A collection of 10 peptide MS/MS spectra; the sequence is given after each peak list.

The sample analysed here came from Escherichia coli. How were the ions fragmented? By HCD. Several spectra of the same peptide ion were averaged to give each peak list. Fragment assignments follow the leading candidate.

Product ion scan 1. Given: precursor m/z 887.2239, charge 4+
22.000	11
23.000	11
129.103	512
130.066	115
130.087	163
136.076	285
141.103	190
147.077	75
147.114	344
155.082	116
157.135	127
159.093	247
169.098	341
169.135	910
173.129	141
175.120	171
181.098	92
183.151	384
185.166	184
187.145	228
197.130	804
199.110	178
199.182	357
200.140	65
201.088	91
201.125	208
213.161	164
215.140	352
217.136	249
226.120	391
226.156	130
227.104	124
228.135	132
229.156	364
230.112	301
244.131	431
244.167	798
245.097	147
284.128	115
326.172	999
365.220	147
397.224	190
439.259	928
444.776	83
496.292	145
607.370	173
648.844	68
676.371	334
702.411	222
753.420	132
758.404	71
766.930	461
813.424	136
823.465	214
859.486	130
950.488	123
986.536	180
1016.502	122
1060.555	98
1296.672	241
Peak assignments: y1 (147.114), y2 (244.167), y12 (1296.672), y12^2 (648.844), b2 (201.125), b5 (607.370), b8^2 (444.776), b13^2 (702.411), b14^2 (766.930), b15^2 (823.465), y1-H2O (129.103), y1-NH3 (130.087), y2-H2O (226.156), b19-H2O^2 (986.536), b20-NH3^2 (1060.555), a2 (173.129), internal-LDP (326.172)
Sequence: SLLRHPLAVSSLEELAN[Deamidated]GTFLPAIGEIDELDPK (prob. 0.90)
Formula: C159H257N39O52
Calculated monoisotopic mass: 3544.8665 Da
Share of listed intensity explained: 33%

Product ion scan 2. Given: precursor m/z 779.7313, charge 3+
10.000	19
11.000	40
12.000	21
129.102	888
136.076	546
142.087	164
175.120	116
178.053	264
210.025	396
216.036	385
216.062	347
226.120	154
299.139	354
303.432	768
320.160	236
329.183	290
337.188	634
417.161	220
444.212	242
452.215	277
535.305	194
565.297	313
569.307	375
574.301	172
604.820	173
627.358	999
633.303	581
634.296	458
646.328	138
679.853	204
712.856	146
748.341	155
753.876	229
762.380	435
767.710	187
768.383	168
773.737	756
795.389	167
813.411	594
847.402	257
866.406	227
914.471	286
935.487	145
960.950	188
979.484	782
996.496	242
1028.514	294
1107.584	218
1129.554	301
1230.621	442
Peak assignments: y1 (175.120), y6 (627.358), y8 (813.411), y9 (914.471), y10 (1028.514), y11 (1129.554), y11^2 (565.297), y12 (1230.621), y13^2 (679.853), b7 (866.406), b8 (979.484), b9 (1107.584), b10^2 (604.820), b18^2 (996.496), b6-NH3 (748.341), b11-H2O^2 (646.328), b13-H2O^2 (753.876), b15-NH3^2 (847.402), p-H2O^3 (773.737), imm Y (136.076)
Sequence: RQYETSTLKTTNTGEPAINGR (prob. 0.99)
Formula: C97H161N31O36
Calculated monoisotopic mass: 2336.1721 Da
Share of listed intensity explained: 45%

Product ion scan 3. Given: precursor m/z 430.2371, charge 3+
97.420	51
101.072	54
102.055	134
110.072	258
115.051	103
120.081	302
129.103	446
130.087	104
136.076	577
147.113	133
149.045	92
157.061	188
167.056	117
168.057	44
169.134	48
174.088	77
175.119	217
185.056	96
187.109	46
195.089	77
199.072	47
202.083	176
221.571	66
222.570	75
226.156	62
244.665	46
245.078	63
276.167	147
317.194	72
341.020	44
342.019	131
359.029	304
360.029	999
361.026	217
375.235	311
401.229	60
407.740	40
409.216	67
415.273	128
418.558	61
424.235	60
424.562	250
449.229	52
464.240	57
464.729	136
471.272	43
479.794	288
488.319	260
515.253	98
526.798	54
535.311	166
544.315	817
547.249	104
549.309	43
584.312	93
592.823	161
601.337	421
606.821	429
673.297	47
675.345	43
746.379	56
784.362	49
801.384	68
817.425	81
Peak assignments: y1 (175.119), y2 (276.167), y3 (375.235), y4 (488.319), y4^2 (244.665), y7^2 (415.273), y8^2 (479.794), y9^2 (544.315), y10^2 (601.337), y10^3 (401.229), b2 (202.083), b6 (673.297), b7 (801.384), y9-H2O^2 (535.311), y10-NH3^2 (592.823), b2-NH3 (185.056), b7-NH3 (784.362), b8-NH3^2 (449.229), a2 (174.088), p-H2O^3 (424.235), p-NH3^3 (424.562), internal-ERGK (471.272), imm E (102.055)
Sequence: SNEERGKLVTR (prob. 0.99)
Formula: C52H93N19O19
Calculated monoisotopic mass: 1287.6895 Da
Share of listed intensity explained: 40%

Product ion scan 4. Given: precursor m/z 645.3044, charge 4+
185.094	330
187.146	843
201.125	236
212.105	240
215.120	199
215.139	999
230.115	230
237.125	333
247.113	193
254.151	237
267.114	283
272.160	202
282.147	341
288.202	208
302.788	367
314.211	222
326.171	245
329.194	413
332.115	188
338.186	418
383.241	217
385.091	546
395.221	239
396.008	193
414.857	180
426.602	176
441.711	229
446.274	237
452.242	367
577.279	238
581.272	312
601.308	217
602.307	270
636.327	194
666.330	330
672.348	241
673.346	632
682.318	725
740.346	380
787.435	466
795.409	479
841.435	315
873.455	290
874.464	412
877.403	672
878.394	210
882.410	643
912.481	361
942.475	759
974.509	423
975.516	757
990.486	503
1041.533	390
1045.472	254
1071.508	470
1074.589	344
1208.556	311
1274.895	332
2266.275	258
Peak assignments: y2 (338.186), y5 (581.272), y6 (682.318), y7 (795.409), y8 (942.475), y9 (1071.508), y10 (1208.556), b3 (395.221), b4 (452.242), b6 (666.330), b8 (882.410), b8^2 (441.711), b9 (1045.472), b17-H2O^2 (990.486), internal-ITG-H2O (254.151), internal-ITG (272.160), internal-PLD (326.171), internal-DTD (332.115)
Sequence: RTHGVDTDYPLDHEFITGGEYR (prob. 0.99)
Formula: C113H164N32O38
Calculated monoisotopic mass: 2577.1884 Da
Share of listed intensity explained: 32%

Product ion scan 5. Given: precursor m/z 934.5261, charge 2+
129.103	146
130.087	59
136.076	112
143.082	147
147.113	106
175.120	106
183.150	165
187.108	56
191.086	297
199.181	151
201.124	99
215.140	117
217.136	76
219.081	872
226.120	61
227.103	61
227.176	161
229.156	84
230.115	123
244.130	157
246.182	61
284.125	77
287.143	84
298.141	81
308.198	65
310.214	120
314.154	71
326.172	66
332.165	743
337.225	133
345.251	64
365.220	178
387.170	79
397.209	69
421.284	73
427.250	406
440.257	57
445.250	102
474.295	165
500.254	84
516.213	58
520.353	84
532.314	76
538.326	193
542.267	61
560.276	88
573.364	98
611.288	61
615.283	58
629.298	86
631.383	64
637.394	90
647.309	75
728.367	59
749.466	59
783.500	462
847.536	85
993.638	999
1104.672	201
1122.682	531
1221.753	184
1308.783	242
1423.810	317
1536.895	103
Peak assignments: y1 (147.113), y2 (246.182), y3 (345.251), y4 (474.295), y5 (573.364), y7 (783.500), y9 (993.638), y10 (1122.682), y11 (1221.753), y12 (1308.783), y13 (1423.810), y14 (1536.895), b2 (219.081), b3 (332.165), b4 (445.250), b5 (560.276), b6 (647.309), y1-H2O (129.103), y1-NH3 (130.087), y2-NH3 (229.156), y10-H2O (1104.672), b3-H2O (314.154), b5-H2O (542.267), b6-H2O (629.298), b7-H2O (728.367), a2 (191.086), internal-SV (187.108), internal-LL-CO (199.181), internal-EP (227.103), internal-LL (227.176), internal-PLP (308.198), internal-PLV (310.214), internal-VEP (326.172), internal-PLPL (421.284), internal-VEVV (427.250), internal-PLPLV (520.353), internal-PLVEV (538.326), internal-PLVEVV (637.394)
Sequence: SMLLDSVEPLPLVEVVK (prob. 0.99)
Formula: C85H146N18O26S
Calculated monoisotopic mass: 1867.0376 Da
Share of listed intensity explained: 76%

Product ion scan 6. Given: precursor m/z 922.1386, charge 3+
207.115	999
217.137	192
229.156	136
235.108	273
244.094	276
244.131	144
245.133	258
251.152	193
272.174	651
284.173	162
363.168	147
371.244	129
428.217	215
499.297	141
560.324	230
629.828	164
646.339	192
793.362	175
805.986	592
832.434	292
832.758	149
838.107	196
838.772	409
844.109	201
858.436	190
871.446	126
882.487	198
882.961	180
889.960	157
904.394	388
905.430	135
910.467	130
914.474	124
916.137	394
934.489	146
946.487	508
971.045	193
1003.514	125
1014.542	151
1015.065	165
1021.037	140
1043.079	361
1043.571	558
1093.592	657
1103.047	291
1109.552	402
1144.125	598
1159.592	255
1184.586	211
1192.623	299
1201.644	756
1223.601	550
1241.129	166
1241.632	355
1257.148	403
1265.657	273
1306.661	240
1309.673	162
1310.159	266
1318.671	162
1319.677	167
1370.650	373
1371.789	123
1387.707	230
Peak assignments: y2 (284.173), y4 (560.324), y13^2 (805.986), y17^2 (971.045), y18^2 (1014.542), y19^2 (1043.079), y20^2 (1093.592), y21^2 (1144.125), y22^2 (1201.644), y23^2 (1265.657), y23^3 (844.109), b2 (235.108), b3 (363.168), b21^2 (1103.047), b22^2 (1184.586), b23^2 (1241.129), b24^2 (1309.673), y22-H2O^2 (1192.623), y23-NH3^2 (1257.148), a2 (207.115), p-H2O^3 (916.137), internal-QD (244.094), internal-LH (251.152), y19^2 M+1 (1043.571), b23^2 M+1 (1241.632), b24^2 M+1 (1310.159)
Sequence: SFQDTTGSGTGDLRGVIQRLDYLHK (prob. 0.99)
Formula: C119H190N36O40
Calculated monoisotopic mass: 2763.3940 Da
Share of listed intensity explained: 51%

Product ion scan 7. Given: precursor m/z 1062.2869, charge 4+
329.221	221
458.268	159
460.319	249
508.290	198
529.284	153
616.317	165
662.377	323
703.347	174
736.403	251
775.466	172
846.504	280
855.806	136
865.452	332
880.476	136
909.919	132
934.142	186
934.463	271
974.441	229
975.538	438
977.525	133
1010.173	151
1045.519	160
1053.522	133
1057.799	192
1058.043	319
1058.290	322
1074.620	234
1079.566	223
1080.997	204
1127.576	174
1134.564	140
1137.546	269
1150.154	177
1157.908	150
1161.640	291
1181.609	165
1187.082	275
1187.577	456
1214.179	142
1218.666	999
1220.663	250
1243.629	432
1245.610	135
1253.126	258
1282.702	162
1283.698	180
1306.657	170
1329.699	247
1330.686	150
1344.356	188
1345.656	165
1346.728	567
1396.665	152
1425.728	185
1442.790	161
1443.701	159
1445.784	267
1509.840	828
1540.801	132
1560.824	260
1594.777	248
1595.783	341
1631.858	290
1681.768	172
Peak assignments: y4 (460.319), y6 (662.377), y7 (775.466), y8 (846.504), y9 (975.538), y10 (1074.620), y11 (1161.640), y12 (1218.666), y13 (1346.728), y14 (1445.784), y15 (1560.824), y16 (1631.858), y17^2 (880.476), y22^2 (1150.154), y24^3 (855.806), y29^2 (1540.801), y36^3 (1306.657), y37^3 (1344.356), b3 (329.221), b4 (458.268), b6 (703.347), b12 (1396.665), b15 (1681.768), b16^2 (909.919), b17^2 (974.441), b21^2 (1187.577), b25^3 (934.463), b27^3 (1010.173), b32^3 (1157.908), p-H2O^4 (1057.799), p-NH3^4 (1058.043), p-NH3^4 M+1 (1058.290)
Sequence: SKLENMFANMTEGEVHEVN[Deamidated]IVLKADVQGSVEAISDSLLK (prob. 0.98)
Formula: C183H301N47O64S2
Calculated monoisotopic mass: 4245.1185 Da
Share of listed intensity explained: 54%

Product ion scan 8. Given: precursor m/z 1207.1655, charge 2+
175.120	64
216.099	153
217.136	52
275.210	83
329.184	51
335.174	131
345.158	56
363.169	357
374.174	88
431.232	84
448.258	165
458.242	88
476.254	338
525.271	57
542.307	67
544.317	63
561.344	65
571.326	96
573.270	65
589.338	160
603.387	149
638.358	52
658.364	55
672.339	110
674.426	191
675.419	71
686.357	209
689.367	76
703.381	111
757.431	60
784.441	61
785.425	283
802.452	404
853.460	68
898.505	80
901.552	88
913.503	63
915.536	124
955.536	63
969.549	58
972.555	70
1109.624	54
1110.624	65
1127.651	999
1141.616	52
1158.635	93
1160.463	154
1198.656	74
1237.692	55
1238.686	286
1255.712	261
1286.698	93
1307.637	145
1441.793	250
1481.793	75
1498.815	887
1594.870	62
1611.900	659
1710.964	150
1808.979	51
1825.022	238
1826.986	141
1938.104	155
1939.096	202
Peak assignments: y2 (275.210), y5 (603.387), y6 (674.426), y8 (901.552), y10 (1127.651), y11 (1255.712), y12 (1441.793), y13 (1498.815), y14 (1611.900), y15 (1710.964), y16 (1825.022), y17 (1938.104), y17^2 (969.549), b3 (216.099), b4 (363.169), b5 (476.254), b6 (589.338), b7 (703.381), b8 (802.452), b9 (915.536), b10 (972.555), b11 (1158.635), b12 (1286.698), y10-NH3 (1110.624), y11-H2O (1237.692), y11-NH3 (1238.686), y13-NH3 (1481.793), y14-NH3 (1594.870), b4-H2O (345.158), b5-H2O (458.242), b6-H2O (571.326), b7-NH3 (686.357), b8-H2O (784.441), b8-NH3 (785.425), b9-NH3 (898.505), b10-NH3 (955.536), b11-NH3 (1141.616), a4 (335.174), a5 (448.258), a6 (561.344), p-NH3^2 (1198.656), internal-SQL (329.184), internal-PENIA (525.271), y6 M+1 (675.419), y17 M+1 (1939.096)
Sequence: SGAFILNVLGWQPENIASQLKK (prob. 0.99)
Formula: C111H177N29O31
Calculated monoisotopic mass: 2412.3165 Da
Share of listed intensity explained: 85%

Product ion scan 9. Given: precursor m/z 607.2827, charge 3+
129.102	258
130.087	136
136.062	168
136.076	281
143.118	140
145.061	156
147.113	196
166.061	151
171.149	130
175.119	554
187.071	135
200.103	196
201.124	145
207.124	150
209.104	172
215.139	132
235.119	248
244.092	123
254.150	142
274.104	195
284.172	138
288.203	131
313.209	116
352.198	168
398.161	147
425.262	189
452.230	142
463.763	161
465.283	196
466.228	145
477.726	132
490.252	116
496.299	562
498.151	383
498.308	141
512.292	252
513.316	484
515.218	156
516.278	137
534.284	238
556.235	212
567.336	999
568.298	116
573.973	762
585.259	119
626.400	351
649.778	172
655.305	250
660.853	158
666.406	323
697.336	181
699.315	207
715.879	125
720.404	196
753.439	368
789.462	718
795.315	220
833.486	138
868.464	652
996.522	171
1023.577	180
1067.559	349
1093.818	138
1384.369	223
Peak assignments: y1 (175.119), y2 (288.203), y3 (425.262), y4 (496.299), y5 (567.336), y5^2 (284.172), y6 (666.406), y7 (753.439), y8 (868.464), y9 (996.522), y10 (1067.559), y10^2 (534.284), b2 (145.061), b3 (274.104), y9-NH3^2 (490.252), y13-H3PO4^2 (660.853), b6-H3PO4 (556.235), b7-H3PO4 (655.305)
Sequence: SGEQT[Phospho]AVAQDSVAAHLR (prob. 0.99)
Formula: C71H119N24O30P
Calculated monoisotopic mass: 1818.8262 Da
Share of listed intensity explained: 38%

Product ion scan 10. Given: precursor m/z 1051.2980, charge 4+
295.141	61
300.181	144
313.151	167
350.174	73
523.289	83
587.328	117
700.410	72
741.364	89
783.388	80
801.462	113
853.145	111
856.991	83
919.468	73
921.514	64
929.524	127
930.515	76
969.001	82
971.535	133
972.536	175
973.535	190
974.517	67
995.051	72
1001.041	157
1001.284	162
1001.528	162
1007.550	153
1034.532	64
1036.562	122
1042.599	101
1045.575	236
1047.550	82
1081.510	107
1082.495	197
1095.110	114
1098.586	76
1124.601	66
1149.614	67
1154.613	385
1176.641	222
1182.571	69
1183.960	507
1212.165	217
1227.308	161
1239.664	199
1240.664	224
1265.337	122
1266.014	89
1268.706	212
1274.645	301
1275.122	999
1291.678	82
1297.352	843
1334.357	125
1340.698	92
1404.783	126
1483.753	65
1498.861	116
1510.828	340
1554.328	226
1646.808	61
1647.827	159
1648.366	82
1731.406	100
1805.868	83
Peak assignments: y6 (587.328), y7 (700.410), y8 (801.462), y9 (929.524), y10 (1042.599), y17^2 (856.991), y18^2 (921.514), y19^2 (995.051), y20^2 (1045.575), y21^2 (1095.110), y22^2 (1176.641), y23^2 (1212.165), y24^2 (1268.706), y27^2 (1404.783), y29^2 (1510.828), y29^3 (1007.550), y30^2 (1554.328), y30^3 (1036.562), y31^3 (1098.586), y33^2 (1731.406), y33^3 (1154.613), y35^3 (1227.308), y37^3 (1297.352), b3 (313.151), b5 (523.289), b7 (741.364), b11 (1182.571), b3-H2O (295.141), y9 M+1 (930.515)
Sequence: SPQPLMSPAWSPDGSKLAYVTFESGRSALVIQTLANGAVR (prob. 0.99)
Formula: C187H297N51O57S
Calculated monoisotopic mass: 4201.1630 Da
Share of listed intensity explained: 47%